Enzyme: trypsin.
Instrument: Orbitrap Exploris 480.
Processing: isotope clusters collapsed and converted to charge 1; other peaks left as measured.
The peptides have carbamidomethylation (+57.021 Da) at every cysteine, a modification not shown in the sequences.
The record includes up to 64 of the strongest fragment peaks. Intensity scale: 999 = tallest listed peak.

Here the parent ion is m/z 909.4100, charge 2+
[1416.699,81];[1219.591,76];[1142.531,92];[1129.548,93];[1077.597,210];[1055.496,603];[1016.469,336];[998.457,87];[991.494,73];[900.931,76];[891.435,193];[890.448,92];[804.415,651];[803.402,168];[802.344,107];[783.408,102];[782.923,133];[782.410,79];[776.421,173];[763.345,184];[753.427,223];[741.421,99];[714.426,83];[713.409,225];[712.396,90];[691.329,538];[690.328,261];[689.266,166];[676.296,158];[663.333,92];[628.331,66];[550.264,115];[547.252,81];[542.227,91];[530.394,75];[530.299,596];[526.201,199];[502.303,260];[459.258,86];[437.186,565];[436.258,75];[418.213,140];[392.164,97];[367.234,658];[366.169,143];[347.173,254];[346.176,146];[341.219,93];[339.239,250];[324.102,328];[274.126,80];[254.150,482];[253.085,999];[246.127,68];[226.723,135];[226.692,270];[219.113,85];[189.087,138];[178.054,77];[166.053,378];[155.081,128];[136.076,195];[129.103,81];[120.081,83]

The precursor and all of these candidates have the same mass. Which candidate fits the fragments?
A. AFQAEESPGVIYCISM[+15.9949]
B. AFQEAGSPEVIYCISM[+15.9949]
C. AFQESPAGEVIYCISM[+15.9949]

A
Totals of matched b and y ions: 15 for A, 11 for B and 10 for C.

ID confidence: 99%
Peak annotations:
166.053,y1
253.085,y2
366.169,y3
526.201,y4
689.266,y5
802.344,y6
1055.496,y9
1142.531,y10
219.113,b2
347.173,b3
418.213,b4
547.252,b5
676.296,b6
1016.469,b10
1129.548,b11
189.087,y2-CH4SO
991.494,y9-CH4SO
998.457,b10-H2O
254.150,internal PGV
367.234,internal PGVI
437.186,internal IYC
530.299,internal PGVIY
690.328,internal PGVIYC
120.081,Imm-F
136.076,Imm-Y